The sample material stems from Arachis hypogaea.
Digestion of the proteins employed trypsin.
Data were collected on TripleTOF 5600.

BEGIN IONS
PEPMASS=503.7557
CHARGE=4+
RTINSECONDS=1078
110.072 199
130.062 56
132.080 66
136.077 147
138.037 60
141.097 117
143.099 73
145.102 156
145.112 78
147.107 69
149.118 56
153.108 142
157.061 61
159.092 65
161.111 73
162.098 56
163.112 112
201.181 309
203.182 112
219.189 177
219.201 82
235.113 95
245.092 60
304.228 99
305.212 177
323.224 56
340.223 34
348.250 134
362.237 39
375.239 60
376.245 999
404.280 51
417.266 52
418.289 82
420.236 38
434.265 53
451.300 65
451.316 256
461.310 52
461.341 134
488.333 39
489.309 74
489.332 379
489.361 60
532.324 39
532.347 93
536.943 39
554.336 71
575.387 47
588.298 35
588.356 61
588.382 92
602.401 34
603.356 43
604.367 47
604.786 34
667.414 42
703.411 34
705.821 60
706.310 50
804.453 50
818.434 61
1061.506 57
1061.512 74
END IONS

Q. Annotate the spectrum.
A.
- y1 +K(+304.21), 451.32
- y2 +H, 588.38
- y3 +D, 703.41
- y4 +D, 818.43
- y6 +NE, 1061.51
- y7²⁺ +F, 604.79
- y9²⁺ +SD, 705.82
- b1 +(+304.21)-A, 376.25
- b2 +I, 489.33
- a1, 348.25
- a2, 461.34
- imm. H, 110.07
- whole tag, 305.21

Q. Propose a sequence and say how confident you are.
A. (+304.21)-AIISDFNEDDHK(+304.21)
Certainty: near certain, 99%
Also possible: -

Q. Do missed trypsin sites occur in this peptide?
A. There are none.

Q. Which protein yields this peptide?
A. CS domain-containing protein (Ahy_A08g038016, A0A445BSD7), residues 2 to 13 (shared; other genes: 1).

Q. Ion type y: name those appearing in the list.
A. y1, y2, y3, y4, y6, y7 and y9.

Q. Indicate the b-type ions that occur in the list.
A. b1 and b2.